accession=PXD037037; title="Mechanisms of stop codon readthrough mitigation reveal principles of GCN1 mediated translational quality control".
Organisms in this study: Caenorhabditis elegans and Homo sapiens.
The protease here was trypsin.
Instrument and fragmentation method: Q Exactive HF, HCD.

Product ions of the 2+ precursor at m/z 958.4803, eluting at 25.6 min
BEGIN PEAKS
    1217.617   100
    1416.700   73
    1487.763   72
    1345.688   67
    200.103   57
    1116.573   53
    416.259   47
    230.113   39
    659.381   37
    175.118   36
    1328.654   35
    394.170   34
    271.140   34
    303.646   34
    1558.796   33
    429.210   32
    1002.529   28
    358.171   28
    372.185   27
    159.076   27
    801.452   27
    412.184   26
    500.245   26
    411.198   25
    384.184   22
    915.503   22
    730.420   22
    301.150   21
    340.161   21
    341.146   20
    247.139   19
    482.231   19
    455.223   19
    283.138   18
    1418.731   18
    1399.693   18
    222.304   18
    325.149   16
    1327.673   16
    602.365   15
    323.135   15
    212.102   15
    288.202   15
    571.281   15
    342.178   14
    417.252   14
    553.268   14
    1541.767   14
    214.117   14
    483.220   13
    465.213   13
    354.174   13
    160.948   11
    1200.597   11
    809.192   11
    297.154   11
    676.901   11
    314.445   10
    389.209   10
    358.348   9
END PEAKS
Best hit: SAAQAAAQTNSNAAGK[Carboxymethyl]QLR
Estimated confidence: moderate, 75%
What each peak is:
mz,ion
159.076,b2
175.118,y1
200.103,int. AQ
212.102,b3-H2O
214.117,int. AAA
230.113,b3
271.140,int. AAQ
283.138,int. AQT-H2O
288.202,y2
301.150,int. AQT
340.161,b4-H2O
341.146,b4-NH3
342.178,int. AAQA
358.171,b4
372.185,int. GK[Carboxymethyl]Q
411.198,b5-H2O
412.184,b5-NH3
416.259,y3
429.210,b5
482.231,b6-H2O
483.220,b6-NH3
500.245,b6
553.268,b7-H2O
571.281,b7
602.365,y4
659.381,y5
730.420,y6
801.452,y7
915.503,y8
1002.529,y9
1116.573,y10
1200.597,y11-NH3
1217.617,y11
1327.673,y12-H2O
1328.654,y12-NH3
1345.688,y12
1399.693,y13-NH3
1416.700,y13
1487.763,y14
1541.767,y15-NH3
1558.796,y15